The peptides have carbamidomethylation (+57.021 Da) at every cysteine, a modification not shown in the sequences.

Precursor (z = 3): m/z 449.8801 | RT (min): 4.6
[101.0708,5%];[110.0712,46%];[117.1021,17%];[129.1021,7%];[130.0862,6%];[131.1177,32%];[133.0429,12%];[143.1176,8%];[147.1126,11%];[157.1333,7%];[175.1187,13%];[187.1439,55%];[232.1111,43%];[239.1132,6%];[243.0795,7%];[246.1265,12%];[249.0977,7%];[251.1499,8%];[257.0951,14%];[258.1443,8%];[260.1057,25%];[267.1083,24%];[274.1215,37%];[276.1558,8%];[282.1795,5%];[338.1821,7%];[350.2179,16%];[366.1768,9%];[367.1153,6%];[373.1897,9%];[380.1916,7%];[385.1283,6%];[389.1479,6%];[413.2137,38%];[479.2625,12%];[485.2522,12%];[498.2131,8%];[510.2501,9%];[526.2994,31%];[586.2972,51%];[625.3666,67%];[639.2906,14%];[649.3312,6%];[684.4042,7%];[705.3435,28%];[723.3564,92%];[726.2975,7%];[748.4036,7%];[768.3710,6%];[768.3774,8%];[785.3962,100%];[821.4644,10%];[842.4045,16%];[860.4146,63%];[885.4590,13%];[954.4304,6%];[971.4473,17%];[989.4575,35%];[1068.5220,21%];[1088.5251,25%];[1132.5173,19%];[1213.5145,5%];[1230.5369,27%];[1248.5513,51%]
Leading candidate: VCVEHHTFYR (confidence 99%)
Modifications: only the fixed ones
Mass error: -0.4 ppm
Bonds covered: 9 of 9
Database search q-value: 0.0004
Ion assignments: imm(H) = 110.0712; imm(C(cam)) = 133.0429; y1 = 175.1187; a2 = 232.1111; int HT = 239.1132; int EH-H2O = 249.0977; b2 = 260.1057; int EH = 267.1083; y2 = 338.1821; int VEH = 366.1768; int CVE = 389.1479; y3 = 485.2522; y4 = 586.2972; y5-H2O = 705.3435; y5 = 723.3564; y6-H2O = 842.4045; y6 = 860.4146; y7-H2O = 971.4473; y7 = 989.4575; y8 = 1088.5251; y9-H2O = 1230.5369; y9 = 1248.5513

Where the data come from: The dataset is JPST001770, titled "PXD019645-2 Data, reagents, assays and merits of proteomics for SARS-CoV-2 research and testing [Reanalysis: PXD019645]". The digestion used trypsin. Mass spectrometer used: Orbitrap Fusion Lumos.